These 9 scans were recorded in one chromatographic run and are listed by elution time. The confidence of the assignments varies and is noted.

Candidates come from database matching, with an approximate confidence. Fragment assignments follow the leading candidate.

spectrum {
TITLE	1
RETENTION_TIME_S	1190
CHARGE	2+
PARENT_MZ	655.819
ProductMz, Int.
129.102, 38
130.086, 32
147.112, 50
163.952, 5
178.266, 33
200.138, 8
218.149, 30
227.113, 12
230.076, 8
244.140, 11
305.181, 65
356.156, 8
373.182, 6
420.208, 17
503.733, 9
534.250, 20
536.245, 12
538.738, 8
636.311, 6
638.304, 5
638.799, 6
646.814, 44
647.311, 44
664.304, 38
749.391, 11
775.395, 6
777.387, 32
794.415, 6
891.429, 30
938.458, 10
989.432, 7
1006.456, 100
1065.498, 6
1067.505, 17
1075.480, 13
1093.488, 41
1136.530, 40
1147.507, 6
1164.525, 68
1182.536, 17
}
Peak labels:
y1 +K 147.112
y2 +A 218.149
y3 +S 305.181
y4 +D 420.208
y5 +N 534.250
y7 +QL 775.395
y8 +Y 938.458
y9 +E 1067.505
b2 +SR 244.140
b3 +E 373.182
b4 +Y 536.245
b5 +Q 664.304
b6 +L 777.387
b7 +N 891.429
b8 +D 1006.456
b8(2+) 503.733
b9 +S 1093.488
b10 +A 1164.525
y1-18 129.102
y1-17 130.086
y2-18 200.138
b2-17 227.113
b3-17 356.156
b8-17 989.432
b9-18 1075.480
b9-17(2+) 538.738
b10-17 1147.507
a5 636.311
a6 749.391
a9 1065.498
a10 1136.530
p-18(2+) 646.814
p-17(2+) 647.311
int(ND) 230.076
Sequences that fit:
1) SREYQLNDSAK, 99%
Chemical formula: C54H87N17O21; Monoisotopic mass: 1309.6262 Da; Residues the ladder does not order: S1-R2

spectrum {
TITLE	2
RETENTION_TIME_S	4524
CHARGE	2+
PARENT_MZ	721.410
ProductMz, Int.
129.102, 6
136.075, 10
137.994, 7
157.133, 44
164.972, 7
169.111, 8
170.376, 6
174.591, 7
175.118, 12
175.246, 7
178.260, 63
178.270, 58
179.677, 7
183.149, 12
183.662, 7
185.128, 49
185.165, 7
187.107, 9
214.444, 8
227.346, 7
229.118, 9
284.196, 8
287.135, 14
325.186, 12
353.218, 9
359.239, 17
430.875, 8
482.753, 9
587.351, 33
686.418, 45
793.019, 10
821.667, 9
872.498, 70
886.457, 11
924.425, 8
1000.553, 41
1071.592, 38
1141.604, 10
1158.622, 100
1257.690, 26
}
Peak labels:
y1 +R 175.118
y3 +AL 359.239
y5 +VE 587.351
y6 +V 686.418
y7 +W 872.498
y8 +Q 1000.553
y9 +A 1071.592
y10 +S 1158.622
y11 +V 1257.690
b2 +AL 185.128
b3 +V 284.196
y10-17 1141.604
b4-18 353.218
a2 157.133
int(VS) 187.107
int(VE) 229.118
int(SAQ) 287.135
Sequences that fit:
1) ALVSAQWVVEALR, 99%
Chemical formula: C66H108N18O18; Monoisotopic mass: 1440.8089 Da; Source protein: Sulfurtransferase (MPST, A0A096NJU6); Residues the ladder does not order: A1-L2, V9-E10, A11-L12

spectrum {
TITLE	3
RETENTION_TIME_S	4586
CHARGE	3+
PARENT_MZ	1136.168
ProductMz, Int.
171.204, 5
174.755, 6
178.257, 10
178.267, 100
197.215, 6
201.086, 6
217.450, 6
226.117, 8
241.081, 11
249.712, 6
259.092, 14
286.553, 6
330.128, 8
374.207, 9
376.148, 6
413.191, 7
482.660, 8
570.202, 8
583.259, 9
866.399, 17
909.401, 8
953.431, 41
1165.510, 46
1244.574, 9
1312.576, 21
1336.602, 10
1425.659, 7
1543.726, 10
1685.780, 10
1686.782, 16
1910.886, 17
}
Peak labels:
y8 866.399
y9 +S 953.431
y11 +PD 1165.510
y11(2+) 583.259
y12 +F 1312.576
y13 +I 1425.659
y15 +PY 1685.780
y17 +PQ 1910.886
y22(2+) 1336.602
b2 +EA 201.086
b3 +E 330.128
b5-18 570.202
int(PQ) 226.117
int(EE-18) 241.081
int(EE) 259.092
int(PYI) 374.207
int(FQH) 413.191
y15+i 1686.782
Sequences that fit:
1) EAEEEFWYFQHPQPYIFPDSPGGTSYER, 90%
Chemical formula: C159H208N36O49; Monoisotopic mass: 3405.4891 Da; Source protein: NADH dehydrogenase [ubiquinone] 1 beta subcomplex subunit 9 (NDUFB9, A0A8I5MUP4); Residues the ladder does not order: E1-A2, E4-F6, W7-H11, P12-Q13, P14-Y15, P18-D19, P21-R28

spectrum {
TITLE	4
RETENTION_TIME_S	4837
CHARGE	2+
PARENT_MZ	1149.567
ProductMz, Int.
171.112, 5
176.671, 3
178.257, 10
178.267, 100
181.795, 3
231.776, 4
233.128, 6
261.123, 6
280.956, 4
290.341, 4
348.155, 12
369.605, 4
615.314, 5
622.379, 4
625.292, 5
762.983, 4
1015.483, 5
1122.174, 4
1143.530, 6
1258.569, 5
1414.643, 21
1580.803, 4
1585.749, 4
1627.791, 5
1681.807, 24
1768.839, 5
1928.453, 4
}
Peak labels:
y5 625.292
y9 1143.530
y10 +D 1258.569
y12 +GV 1414.643
y15 +PAV 1681.807
y16 +S 1768.839
b2 +VA 171.112
int(PYS) 348.155
int(PYSPAV) 615.314
Sequences that fit:
1) VAVPYSPAVGVDFELESFSER, 90%
Chemical formula: C105H156N24O34; Monoisotopic mass: 2297.1216 Da; Source protein: Carboxypeptidase E (CPE, A0A096MYE8); Residues the ladder does not order: V1-A2, V3-Y5, P7-V9, G10-V11, F13-E16, S17-R21

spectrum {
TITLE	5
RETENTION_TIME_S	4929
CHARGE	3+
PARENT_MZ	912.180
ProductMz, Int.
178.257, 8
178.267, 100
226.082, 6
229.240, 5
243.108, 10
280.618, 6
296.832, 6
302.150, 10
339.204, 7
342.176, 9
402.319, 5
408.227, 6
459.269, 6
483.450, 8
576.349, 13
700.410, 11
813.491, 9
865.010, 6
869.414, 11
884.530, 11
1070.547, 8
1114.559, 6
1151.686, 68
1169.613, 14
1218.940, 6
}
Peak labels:
y4 459.269
y6 +LQ 700.410
y7 +I 813.491
y8 +A 884.530
y11 +PGL 1151.686
y11(2+) 576.349
b2 +NQ 243.108
b3 +V 342.176
b9 1070.547
b10 +V 1169.613
b2-17 226.082
int(PGF) 302.150
int(PGLA) 339.204
Sequences that fit:
1) NQVTQLKEEVPGFIPGLAILQIGNR, 90%
Chemical formula: C123H204N34O36; Monoisotopic mass: 2733.5177 Da; Residues the ladder does not order: N1-Q2, T4-E9, P11-I14, P15-L17, L20-Q21, I22-R25

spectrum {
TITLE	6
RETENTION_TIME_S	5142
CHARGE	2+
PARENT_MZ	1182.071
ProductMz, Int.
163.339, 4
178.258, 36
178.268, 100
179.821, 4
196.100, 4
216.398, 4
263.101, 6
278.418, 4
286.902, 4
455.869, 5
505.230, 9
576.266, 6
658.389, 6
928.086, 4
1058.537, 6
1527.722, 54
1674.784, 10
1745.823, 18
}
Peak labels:
y6 658.389
y10 1058.537
y14 1527.722
y15 +F 1674.784
y16 +A 1745.823
b4 505.230
Sequences that fit:
1) EIFDIAFPDEQAEAEALAVER, 90%
Chemical formula: C105H159N25O37; Monoisotopic mass: 2362.1329 Da; Source protein: Lon protease homolog, mitochondrial (LONP1, A0A0A0MX20); Residues the ladder does not order: E1-D4, P8-Q11, A12-E15, A16-R21

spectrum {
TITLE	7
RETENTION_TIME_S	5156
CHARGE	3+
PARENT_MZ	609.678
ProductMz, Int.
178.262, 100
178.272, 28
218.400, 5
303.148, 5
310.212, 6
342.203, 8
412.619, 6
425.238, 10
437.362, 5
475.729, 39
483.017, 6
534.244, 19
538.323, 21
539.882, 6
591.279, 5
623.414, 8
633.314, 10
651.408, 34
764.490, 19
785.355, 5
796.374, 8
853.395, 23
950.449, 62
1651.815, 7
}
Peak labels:
y4 534.244
y5 +V 633.314
y6 +Y 796.374
y7 +G 853.395
y8 +P 950.449
y8(2+) 475.729
b3 +PLV 310.212
b4 +D 425.238
b5 +I 538.323
b6 +L 651.408
b7 +I 764.490
a6 623.414
int(DIL) 342.203
Sequences that fit:
1) PLVDILILPGYVQAC(cam)R, 90%
Chemical formula: C84H139N21O22S; Monoisotopic mass: 1826.0124 Da; Residues the ladder does not order: P1-V3, Q13-R16

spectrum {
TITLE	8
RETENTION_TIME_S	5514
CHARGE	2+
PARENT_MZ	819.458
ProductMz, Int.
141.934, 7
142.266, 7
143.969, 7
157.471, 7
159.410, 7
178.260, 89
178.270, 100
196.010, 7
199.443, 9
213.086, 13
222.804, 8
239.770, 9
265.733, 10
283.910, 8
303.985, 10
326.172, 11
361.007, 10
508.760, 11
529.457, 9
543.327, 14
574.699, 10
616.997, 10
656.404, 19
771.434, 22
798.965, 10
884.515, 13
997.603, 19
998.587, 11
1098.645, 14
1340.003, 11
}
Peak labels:
y5 543.327
y6 +L 656.404
y7 +D 771.434
y8 +I 884.515
y9 +L 997.603
y10 +T 1098.645
int(PDL) 326.172
Sequences that fit:
1) DVPDLTLIDLPGITR, 90%
Chemical formula: C73H124N18O24; Monoisotopic mass: 1636.9036 Da; Source protein: MX dynamin like GTPase 1 (MX1, A0A096NIX7); Residues the ladder does not order: D1-L5, P11-R15

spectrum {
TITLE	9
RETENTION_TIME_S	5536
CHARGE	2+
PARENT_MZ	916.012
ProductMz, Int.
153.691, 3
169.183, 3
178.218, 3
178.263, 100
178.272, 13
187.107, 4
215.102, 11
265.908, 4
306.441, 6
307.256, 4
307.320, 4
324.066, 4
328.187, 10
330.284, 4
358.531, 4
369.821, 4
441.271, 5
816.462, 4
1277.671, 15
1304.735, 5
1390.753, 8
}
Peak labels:
y13 1277.671
y14 +L 1390.753
b2 +DV 215.102
b3 +L 328.187
b4 +I 441.271
a2 187.107
Sequences that fit:
1) DVLILGGGDGGILYEIVK, 60%

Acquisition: Conditions of this sample: organism: Papio (baboon). Digestion: trypsin. Peptides were fragmented with HCD and the spectra were recorded on Orbitrap Fusion Lumos.